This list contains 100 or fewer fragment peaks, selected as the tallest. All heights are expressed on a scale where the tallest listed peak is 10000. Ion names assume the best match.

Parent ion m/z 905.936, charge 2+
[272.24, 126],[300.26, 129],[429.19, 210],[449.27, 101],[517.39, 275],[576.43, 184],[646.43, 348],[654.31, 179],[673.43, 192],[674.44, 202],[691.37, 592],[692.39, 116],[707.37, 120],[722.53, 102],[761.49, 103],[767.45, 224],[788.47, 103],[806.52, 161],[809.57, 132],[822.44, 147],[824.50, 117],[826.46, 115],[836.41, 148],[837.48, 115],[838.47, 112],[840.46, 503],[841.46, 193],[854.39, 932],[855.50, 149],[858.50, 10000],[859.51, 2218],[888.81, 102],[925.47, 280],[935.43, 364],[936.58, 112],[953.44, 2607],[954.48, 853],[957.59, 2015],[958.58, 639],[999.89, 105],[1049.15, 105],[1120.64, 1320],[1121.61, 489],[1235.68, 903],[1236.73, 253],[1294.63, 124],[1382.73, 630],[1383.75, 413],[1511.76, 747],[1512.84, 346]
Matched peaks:
  517.39 y4
  646.43 y5
  761.49 y6
  858.50 y7
  957.59 y8
  1120.64 y9
  1235.68 y10
  1382.73 y11
  1511.76 y12
  300.26 b2
  429.19 b3
  691.37 b5
  854.39 b6
  953.44 b7
  1294.63 b10
  840.46 y7-H2O
  674.44 b5-NH3
  935.43 b7-H2O
  925.47 a7
  692.39 b5 13C
  855.50 b6 13C
  859.51 y7 13C
  936.58 b7-H2O 13C
  954.48 b7 13C
  958.58 y8 13C
  1121.61 y9 13C
  1236.73 y10 13C
  1383.75 y11 13C
  1512.84 y12 13C
Match: WIEFDYVPDETQIR (confidence 99%)
PTMs: none
Matched intensity: 91%
Taxon: Butyrivibrio fibrisolvens

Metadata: Conditions of this sample: medium: YCFA medium. Proteolysis was carried out with trypsin. The technique used to fragment the peptides was CID. Fragment masses are of low resolution, good to about 0.5 m/z.